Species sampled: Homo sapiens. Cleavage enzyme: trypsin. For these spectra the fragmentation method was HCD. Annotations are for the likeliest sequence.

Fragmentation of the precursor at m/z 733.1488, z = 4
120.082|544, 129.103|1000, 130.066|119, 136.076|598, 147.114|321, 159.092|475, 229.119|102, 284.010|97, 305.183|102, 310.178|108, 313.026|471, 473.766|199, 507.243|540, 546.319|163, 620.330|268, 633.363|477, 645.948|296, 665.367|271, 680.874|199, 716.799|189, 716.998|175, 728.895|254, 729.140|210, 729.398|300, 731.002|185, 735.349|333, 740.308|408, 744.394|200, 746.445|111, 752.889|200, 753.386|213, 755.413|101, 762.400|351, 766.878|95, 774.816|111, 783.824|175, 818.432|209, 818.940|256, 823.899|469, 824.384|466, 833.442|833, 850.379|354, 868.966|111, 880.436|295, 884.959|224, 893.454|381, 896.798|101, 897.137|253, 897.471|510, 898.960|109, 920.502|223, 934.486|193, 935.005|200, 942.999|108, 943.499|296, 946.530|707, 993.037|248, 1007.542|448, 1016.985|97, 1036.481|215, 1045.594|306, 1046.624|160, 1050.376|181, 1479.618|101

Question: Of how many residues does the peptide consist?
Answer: Its length is 27 residues.

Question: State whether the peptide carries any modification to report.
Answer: Nope.

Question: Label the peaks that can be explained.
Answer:
| m/z | ion |
|---|---|
| 147.114 | y1 |
| 305.183 | y3 |
| 633.363 | y6 |
| 762.400 | y7 |
| 833.442 | y8 |
| 946.530 | y9 |
| 473.766 | y9 2+ |
| 1045.594 | y10 |
| 680.874 | y13 2+ |
| 818.432 | y16 2+ |
| 868.966 | y17 2+ |
| 897.471 | y18 2+ |
| 896.798 | y25 3+ |
| 934.486 | y26 3+ |
| 665.367 | b5 |
| 893.454 | b16 2+ |
| 942.999 | b17 2+ |
| 129.103 | y1-H2O |
| 744.394 | y7-H2O |
| 884.959 | b16-NH3 2+ |
| 728.895 | p-NH3 4+ |
| 120.082 | imm F |
| 729.140 | p-NH3 4+ isotope |
| 818.940 | y16 2+ isotope |
| 897.137 | y25 3+ isotope |

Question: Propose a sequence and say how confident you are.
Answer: KIFEFKETLGTGAFSEVVLAEEKATGK [confident, 99%]

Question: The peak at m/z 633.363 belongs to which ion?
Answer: You are looking at y6 at m/z 633.363, which corresponds to the last 6 residues (EKATGK), charge 1+.

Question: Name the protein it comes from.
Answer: Calcium/calmodulin-dependent protein kinase type 1D (CAMK1D, Q8IU85), residues 21 to 47.

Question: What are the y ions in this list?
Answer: y1, y3, y6, y7, y8, y9, y10, y13, y16, y17, y18, y25 and y26.

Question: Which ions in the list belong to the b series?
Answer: b5, b16 and b17.